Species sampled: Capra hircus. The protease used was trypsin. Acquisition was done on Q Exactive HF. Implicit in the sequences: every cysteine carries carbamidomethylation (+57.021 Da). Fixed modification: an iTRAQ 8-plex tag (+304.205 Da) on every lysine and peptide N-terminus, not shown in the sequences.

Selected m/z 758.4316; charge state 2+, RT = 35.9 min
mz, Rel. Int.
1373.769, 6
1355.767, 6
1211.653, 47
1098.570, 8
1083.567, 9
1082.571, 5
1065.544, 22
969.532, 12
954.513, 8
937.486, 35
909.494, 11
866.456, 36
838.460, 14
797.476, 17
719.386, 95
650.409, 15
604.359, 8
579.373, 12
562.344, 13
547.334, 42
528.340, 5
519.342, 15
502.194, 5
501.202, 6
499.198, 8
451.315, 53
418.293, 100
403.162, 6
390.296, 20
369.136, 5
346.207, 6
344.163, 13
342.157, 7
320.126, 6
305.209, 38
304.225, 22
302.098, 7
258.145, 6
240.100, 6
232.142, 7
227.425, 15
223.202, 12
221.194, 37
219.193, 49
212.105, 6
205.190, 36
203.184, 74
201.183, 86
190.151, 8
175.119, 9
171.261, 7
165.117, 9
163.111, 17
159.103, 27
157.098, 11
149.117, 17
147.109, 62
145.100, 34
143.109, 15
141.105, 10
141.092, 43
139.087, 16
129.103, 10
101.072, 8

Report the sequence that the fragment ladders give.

With m/z 758.4316 and charge 2+, the precursor has a neutral mass of 1514.849 Da.

y ladder as read from the C-terminus, with water plus a proton (19.018) as the base:
y1 451.315: +432.297 = K(+304.21)
y2 579.373: +128.058 = Q
y3 650.409: +71.036 = A
y4 797.476: +147.067 = F
y6 969.532: +172.056 = tentatively D + G, order unknown
y7 1098.570: +129.038 = E
From: last y ion; to: whole peptide (MH+); difference: 417.29 = L/I with the terminal +304.21

b-ion ladder, read starting at the N-terminus, from a single proton (1.007):
b1 418.293: +417.286 = L/I with the terminal +304.21
b2 547.334: +129.041 = E
b3 604.359: +57.025 = G
b4 719.386: +115.027 = D
b5 866.456: +147.070 = F
b6 937.486: +71.030 = A
b7 1065.544: +128.058 = Q
Last b ion to whole peptide (MH+, less water): 432.30 = K(+304.21)

The matching peptide is LEGDFAQK; 1514.855 Da is its calculated mass. The ladders do not distinguish L from I.

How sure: 99%
Peak identities: 101.072 is immonium Q, 302.098 is internal EGD, 305.209 is intact tag, 390.296 is a1, 418.293 is b1, 451.315 is y1, 519.342 is a2, 547.334 is b2, 562.344 is y2-NH3, 579.373 is y2, 604.359 is b3, 650.409 is y3, 719.386 is b4, 797.476 is y4, 838.460 is a5, 866.456 is b5, 909.494 is a6, 937.486 is b6, 969.532 is y6, 1065.544 is b7, 1098.570 is y7